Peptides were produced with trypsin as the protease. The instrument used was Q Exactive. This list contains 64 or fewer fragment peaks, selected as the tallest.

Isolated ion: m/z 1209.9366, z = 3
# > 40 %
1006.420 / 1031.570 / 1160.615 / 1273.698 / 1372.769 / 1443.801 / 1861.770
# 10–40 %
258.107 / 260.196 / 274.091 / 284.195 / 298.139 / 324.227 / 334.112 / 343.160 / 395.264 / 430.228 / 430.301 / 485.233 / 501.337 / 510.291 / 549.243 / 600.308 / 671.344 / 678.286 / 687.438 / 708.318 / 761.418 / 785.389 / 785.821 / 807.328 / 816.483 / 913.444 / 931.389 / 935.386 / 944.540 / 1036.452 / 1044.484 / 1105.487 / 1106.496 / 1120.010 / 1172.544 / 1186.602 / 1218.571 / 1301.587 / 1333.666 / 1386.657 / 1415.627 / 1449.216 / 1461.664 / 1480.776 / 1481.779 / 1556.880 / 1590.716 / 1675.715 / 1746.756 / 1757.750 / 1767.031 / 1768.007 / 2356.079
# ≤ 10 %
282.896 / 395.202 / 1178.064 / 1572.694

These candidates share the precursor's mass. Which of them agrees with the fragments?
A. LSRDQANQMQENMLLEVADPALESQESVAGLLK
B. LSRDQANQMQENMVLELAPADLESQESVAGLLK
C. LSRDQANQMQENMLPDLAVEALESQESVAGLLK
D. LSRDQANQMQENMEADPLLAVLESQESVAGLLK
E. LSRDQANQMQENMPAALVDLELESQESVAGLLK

D fits best. The matched b and y ions number 19 for A, 19 for B, 19 for C, 28 for D and 19 for E.

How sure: near certain, 99%
Matched peaks: 258.107: int. QE; 260.196: y2; 284.195: int. LAV; 324.227: int. PLL; 395.264: int. PLLA; 430.301: y4; 501.337: y5; 600.308: b5; 671.344: b6; 687.438: y7; 708.318: b12++; 785.389: b7; 816.483: y8; 913.444: b8; 931.389: b16++; 944.540: y9; 1031.570: y10; 1036.452: b18++; 1044.484: b9; 1120.010: b20-NH3++; 1160.615: y11; 1172.544: b10; 1178.064: b21++; 1273.698: y12; 1301.587: b11; 1372.769: y13; 1415.627: b12; 1443.801: y14; 1556.880: y15; 1675.715: b14; 1746.756: b15; 1767.031: y17; 1861.770: b16